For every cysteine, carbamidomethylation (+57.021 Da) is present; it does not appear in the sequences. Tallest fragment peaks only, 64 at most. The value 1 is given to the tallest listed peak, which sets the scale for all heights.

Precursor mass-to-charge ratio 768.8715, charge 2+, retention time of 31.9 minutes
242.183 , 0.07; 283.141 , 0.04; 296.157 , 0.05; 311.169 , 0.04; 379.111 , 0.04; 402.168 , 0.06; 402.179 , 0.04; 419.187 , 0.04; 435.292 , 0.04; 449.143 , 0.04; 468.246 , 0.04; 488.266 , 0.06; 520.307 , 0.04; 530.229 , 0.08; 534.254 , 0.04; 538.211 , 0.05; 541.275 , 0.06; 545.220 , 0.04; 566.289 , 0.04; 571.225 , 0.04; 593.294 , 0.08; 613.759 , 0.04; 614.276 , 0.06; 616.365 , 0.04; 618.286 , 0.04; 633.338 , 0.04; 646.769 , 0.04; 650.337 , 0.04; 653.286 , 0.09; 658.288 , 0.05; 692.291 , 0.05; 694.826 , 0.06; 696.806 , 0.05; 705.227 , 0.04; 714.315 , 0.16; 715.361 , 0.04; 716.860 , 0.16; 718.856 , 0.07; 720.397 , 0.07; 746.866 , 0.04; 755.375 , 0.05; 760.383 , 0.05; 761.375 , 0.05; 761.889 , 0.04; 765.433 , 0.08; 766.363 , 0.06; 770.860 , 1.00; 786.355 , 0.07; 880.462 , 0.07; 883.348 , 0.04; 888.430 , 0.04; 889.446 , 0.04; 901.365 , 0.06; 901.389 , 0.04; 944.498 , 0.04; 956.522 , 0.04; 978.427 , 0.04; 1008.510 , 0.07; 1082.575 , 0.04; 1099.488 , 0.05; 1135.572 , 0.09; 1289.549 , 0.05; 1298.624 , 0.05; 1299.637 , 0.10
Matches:
* THYQQLLAYEDR (fairly confident, 90%)
Calculated mass: 1535.7369 Da; Share of listed intensity explained: 13%; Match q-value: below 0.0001; Protein: UDP-GlcNAc:betaGal beta-1,3-N-acetylglucosaminyltransferase 7 (B3GNT7, Q8NFL0); Residues: 187-198; Organism: Homo sapiens; Precursor neutral mass: 1535.728 Da; Residues whose order the peaks leave open: T1-H2, A8-Y9, E10-R12
Explained peaks:
402.168,y3-NH3+
402.179,b3+
419.187,y3+
530.229,b4+
653.286,y5+
658.288,b5+
766.363,y6+
1135.572,y9+
1298.624,y10+

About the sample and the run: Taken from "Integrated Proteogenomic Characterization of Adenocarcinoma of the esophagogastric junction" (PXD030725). Sample from Homo sapiens. The sample: material: esophagogastric junction tissue. Proteolysis: trypsin. The instrument was autoflex.